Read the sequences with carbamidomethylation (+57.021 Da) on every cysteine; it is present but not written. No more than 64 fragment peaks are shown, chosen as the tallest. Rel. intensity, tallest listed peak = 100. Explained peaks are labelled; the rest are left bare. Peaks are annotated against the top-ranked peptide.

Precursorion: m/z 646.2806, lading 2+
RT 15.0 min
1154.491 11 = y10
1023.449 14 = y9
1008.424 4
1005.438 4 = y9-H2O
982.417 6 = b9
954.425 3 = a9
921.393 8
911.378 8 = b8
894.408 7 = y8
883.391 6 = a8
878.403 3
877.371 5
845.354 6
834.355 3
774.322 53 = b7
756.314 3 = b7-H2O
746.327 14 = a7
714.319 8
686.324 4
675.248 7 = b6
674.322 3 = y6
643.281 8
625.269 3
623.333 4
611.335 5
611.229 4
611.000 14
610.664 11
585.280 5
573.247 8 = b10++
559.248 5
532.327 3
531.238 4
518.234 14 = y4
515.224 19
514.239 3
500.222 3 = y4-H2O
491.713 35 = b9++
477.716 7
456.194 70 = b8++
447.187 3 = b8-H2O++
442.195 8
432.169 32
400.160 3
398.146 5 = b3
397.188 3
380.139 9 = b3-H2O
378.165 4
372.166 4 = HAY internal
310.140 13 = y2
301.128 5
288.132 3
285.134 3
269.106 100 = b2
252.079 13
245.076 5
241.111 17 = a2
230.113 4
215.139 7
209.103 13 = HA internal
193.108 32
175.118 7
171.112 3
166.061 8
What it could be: {"HMEGYGVHAYQ": "99%"}
Formula: C57H78N16O17S; Theoretical neutral mass: 1290.5452 Da; Precursor error: +1.2 ppm; Explained intensity: 61%; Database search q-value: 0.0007; Peptide ends: one end was not made by the enzyme; Order not fixed by the main ion series: G4-Y5

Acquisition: The sample was taken from Nicotiana benthamiana. The proteins were cleaved with trypsin. Spectra from Q Exactive, fragmentation method HCD.